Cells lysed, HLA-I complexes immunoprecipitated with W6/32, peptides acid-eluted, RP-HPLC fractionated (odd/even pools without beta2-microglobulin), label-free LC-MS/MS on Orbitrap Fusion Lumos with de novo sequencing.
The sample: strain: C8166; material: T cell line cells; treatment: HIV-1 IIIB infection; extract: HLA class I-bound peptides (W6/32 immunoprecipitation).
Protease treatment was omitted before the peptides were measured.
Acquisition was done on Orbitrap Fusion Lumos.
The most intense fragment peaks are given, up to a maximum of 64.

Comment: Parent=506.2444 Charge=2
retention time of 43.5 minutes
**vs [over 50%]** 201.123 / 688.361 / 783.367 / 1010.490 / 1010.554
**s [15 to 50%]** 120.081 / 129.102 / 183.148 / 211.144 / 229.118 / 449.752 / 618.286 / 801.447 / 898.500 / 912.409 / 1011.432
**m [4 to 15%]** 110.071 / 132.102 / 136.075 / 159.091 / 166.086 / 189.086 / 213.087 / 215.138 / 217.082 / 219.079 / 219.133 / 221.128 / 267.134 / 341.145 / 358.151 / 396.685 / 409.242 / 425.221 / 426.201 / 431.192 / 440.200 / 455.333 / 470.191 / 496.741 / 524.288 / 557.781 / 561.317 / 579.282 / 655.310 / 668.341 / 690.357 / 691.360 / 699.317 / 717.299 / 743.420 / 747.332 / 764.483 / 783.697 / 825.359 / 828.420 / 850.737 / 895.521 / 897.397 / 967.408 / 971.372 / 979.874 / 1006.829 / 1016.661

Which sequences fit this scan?
VEDGSVKMF (99%)

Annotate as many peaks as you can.
- 201.123: a2
- 783.367: y7
- 229.118: b2
- 912.409: y8
- 120.081: immonium F
- 166.086: y1
- 425.221: y3
- 668.341: y6
- 470.191: b5-H2O
- 524.288: y4

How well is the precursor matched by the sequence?
Error in ppm: 0.0 (calculated m/z 506.2444).

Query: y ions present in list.
y1, y3, y4, y6, y7 and y8.

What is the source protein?
Echinoderm microtubule-associated protein-like 2 (EML2, O95834), residues 16 to 24.

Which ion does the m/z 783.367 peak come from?
That peak, m/z 783.367, is y7: the last 7 residues (DGSVKMF), charge 1+.